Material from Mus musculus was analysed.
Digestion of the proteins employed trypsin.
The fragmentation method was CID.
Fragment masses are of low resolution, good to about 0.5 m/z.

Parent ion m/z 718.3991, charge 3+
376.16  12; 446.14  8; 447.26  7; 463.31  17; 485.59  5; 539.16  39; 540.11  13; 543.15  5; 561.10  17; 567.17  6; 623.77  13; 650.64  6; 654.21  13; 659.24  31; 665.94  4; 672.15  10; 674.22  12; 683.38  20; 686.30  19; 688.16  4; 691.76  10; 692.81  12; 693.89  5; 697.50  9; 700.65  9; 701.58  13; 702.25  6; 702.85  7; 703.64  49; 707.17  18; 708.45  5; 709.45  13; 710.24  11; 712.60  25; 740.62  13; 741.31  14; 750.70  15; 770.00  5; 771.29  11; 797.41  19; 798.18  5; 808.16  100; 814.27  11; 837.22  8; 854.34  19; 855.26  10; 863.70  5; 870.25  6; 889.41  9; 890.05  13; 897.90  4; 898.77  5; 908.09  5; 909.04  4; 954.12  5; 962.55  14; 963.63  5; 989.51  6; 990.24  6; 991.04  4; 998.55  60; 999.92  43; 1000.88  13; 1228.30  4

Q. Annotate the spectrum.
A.
| m/z | ion |
|---|---|
| 376.16 | y1+ +K[TMT6plex] |
| 539.16 | y2+ +Y |
| 654.21 | y3+ +D |
| 463.31 | y5++ +RD |
| 691.76 | y9++ |
| 854.34 | y12++ +LLV |
| 446.14 | b2+ +[TMT6plex]-SE |
| 771.29 | b5+ +LLV |
| 692.81 | b10++ |
| 750.70 | b11++ +D |
| 808.16 | b12++ +D |
| 889.41 | b13++ +Y |
| 741.31 | y10++ or b11-H2O++ |
| 712.60 | prec-H2O+++ |
| 540.11 | y2+ 13C |

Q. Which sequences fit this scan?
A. [TMT6plex]-SELLVVTQERDDYK[TMT6plex] (confidence 99%)

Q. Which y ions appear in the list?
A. y1, y2, y3, y5, y9 and y12.